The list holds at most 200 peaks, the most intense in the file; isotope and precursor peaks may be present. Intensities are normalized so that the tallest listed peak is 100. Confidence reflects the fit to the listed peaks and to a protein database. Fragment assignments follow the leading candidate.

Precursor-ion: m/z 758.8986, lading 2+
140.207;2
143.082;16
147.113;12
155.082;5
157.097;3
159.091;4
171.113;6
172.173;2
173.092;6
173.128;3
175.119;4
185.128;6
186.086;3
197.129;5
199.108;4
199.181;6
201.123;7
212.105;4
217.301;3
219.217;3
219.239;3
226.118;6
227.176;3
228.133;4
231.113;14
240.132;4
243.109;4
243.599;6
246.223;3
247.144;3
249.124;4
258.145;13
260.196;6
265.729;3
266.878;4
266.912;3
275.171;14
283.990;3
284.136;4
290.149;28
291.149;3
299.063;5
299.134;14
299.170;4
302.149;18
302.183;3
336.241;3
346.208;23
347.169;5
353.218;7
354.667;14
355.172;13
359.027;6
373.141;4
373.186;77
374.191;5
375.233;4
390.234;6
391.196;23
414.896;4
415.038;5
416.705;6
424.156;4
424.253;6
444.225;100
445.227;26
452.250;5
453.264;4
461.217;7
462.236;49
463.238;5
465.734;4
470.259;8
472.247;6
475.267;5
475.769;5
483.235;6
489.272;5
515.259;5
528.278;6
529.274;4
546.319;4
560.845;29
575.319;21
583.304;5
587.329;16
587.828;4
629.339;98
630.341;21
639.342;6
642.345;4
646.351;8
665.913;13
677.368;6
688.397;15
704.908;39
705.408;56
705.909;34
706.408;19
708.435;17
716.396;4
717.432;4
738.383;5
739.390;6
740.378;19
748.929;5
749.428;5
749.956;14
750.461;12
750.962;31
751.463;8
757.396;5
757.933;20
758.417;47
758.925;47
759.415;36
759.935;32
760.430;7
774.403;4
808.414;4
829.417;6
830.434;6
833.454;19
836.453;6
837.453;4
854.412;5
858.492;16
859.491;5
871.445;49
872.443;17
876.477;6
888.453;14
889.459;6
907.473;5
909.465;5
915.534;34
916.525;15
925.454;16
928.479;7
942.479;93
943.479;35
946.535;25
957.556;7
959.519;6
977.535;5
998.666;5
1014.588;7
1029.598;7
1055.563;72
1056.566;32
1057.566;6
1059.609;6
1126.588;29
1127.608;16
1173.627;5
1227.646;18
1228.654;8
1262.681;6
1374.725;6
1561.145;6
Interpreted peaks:
  147.113 y1
  275.171 y2
  346.208 y3
  629.339 y5
  871.445 y7
  942.479 y8
  1055.563 y9
  1227.646 y11
  1374.725 y12
  143.082 b1
  290.149 b2
  391.196 b3
  462.236 b4
  575.319 b5
  646.351 b6
  888.453 b8
  258.145 y2-NH3
  515.259 y4-NH3
  740.378 y6-NH3
  854.412 y7-NH3
  925.454 y8-NH3
  373.186 b3-H2O
  444.225 b4-H2O
  155.082 int(TA-H2O)
  173.092 int(TA)
  185.128 int(AI)
  186.086 int(AN)
  226.118 int(QP)
  231.113 int(FT-H2O)
  243.109 int(NQ)
  249.124 int(FT)
  299.170 int(IAN)
  483.235 int(QPWA)
  159.091 imm(W)
  374.191 b3-H2O isotope
  445.227 b4-H2O isotope
  463.238 b4 isotope
  630.341 y5 isotope
  872.443 y7 isotope
  889.459 b8 isotope
  943.479 y8 isotope
  1056.566 y9 isotope
  1057.566 y9 2nd isotope
  1228.654 y11 isotope
Best candidate: (+43.01)-VFTAIANQPWAQK - near certain
Mods: carbamylation on the N-terminus
Chemical formula: C70H105N19O19
Error: -0.5 ppm
Bonds covered: 10 of 12
Precursor neutral mass: 1515.783 Da
Residues whose order the peaks leave open: N7-Q8, P9-W10

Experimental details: Species: Homo sapiens. The sample: strain: NB4; material: cells; medium: RPMI-1640; method: label-free nanoLC-MS/MS, Q Exactive, Top10 HCD. The proteins had been digested by trypsin. Spectra were acquired by HCD fragmentation.